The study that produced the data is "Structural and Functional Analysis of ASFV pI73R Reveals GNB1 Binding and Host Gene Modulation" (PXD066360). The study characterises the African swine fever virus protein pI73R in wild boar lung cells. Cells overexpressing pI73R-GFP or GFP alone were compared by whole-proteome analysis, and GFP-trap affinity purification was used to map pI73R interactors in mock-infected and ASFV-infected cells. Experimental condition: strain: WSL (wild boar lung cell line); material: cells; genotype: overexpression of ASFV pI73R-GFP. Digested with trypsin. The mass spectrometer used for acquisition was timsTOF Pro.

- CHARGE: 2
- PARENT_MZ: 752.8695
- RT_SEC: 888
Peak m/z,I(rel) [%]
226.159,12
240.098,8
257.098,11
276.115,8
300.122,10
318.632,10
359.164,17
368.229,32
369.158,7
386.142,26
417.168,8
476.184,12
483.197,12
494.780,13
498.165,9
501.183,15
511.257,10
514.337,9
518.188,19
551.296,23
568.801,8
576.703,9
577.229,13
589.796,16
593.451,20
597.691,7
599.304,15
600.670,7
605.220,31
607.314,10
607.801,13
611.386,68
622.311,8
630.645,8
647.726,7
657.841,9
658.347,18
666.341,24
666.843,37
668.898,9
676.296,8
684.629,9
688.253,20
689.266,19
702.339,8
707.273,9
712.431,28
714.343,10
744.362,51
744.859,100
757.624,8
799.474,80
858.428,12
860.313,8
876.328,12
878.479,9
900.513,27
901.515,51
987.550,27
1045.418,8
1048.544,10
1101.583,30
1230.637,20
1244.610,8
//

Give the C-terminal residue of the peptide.
K = lysine.

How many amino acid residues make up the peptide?
Peptide length = 14 residues.

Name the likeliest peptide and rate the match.
[Acetyl]-MTENSTSTPAAKPK
Assignment confidence: secure, 99%

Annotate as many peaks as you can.
y8 (799.474), y6 (611.386), precursor-NH3(2+) (744.362), y13(2+) M+1 (666.843), int(PAAK) (368.229), b5 (605.220), y11 (1101.583), y7 (712.431), y9 (900.513), y10 (987.550), b3-H2O (386.142), y13(2+) (666.341), y11(2+) (551.296), b6-H2O (688.253), y12 (1230.637), b4 (518.188), a5 (577.229), b8-H2O (876.328), b2-H2O (257.098), y12-NH3(2+) (607.314), y13-NH3(2+) (657.841), y5 (514.337), b10-NH3 (1045.418)